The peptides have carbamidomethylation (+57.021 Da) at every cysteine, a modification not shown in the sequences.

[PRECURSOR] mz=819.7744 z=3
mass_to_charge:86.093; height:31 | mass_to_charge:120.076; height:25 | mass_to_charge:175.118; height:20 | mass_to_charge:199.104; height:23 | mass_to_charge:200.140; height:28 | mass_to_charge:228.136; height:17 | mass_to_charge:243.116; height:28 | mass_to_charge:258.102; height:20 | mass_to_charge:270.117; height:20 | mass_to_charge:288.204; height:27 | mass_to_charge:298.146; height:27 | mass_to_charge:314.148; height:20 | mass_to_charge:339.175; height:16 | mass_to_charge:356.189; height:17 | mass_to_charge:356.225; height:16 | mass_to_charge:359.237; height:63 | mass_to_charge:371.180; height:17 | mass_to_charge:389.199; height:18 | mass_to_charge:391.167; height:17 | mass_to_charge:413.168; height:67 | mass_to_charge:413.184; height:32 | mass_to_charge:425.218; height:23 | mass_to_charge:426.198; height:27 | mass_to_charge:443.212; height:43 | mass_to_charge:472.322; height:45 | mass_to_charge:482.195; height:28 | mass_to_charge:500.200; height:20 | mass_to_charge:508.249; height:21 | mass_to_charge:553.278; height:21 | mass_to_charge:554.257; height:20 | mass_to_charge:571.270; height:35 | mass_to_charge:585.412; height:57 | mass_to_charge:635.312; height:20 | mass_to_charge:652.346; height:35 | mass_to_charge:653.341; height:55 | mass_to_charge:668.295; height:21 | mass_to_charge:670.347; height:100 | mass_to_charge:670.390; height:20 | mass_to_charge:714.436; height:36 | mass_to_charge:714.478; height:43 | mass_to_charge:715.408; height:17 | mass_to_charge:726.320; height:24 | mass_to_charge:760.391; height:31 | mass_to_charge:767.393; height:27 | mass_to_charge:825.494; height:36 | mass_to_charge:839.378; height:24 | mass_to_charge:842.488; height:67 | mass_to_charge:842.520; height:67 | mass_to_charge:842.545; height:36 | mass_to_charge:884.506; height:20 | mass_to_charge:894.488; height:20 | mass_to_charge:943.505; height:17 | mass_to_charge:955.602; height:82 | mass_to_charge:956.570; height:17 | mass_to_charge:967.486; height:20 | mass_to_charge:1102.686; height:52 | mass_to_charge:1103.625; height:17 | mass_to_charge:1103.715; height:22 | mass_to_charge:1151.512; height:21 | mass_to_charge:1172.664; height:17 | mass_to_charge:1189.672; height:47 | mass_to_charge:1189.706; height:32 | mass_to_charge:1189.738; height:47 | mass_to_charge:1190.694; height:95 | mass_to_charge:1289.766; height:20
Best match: QNLSQVPEADSVSFLQELLALR (99%)
Calculated monoisotopic mass: 2456.2911 Da
Precursor mass error: +4.2 ppm
Protein match: E3 ubiquitin-protein ligase TRIM47 (TRIM47, Q96LD4)
Residues: 319-340
Organism: Homo sapiens
Observed mass: 2456.301 Da
Order not shown by the fragments: Q1-L3, S4-V6, E8-A9, D10-V12, S13-F14, Q16-E17
Fragment ions: y1 +R at 175.118; y2 +L at 288.204; y3 +A at 359.237; y4 +L at 472.322; y5 +L at 585.412; y7 +QE at 842.520; y8 +L at 955.602; y10 +SF at 1189.706; y16 2+ at 894.488; b3 +QNL at 356.189; b6 +SQV at 670.347; b7 +P at 767.393; b9 +EA at 967.486; y7-NH3 at 825.494; y10-NH3 at 1172.664; b4-H2O at 425.218; b4-NH3 at 426.198; b5-H2O at 553.278; b5-NH3 at 554.257; b6-H2O at 652.346; b11-H2O at 1151.512; int(PEAD) at 413.168; int(PEADS) at 500.200

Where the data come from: Biological source: Homo sapiens. Enzymatic digestion was performed using trypsin. Mass spectrometer: TripleTOF 5600.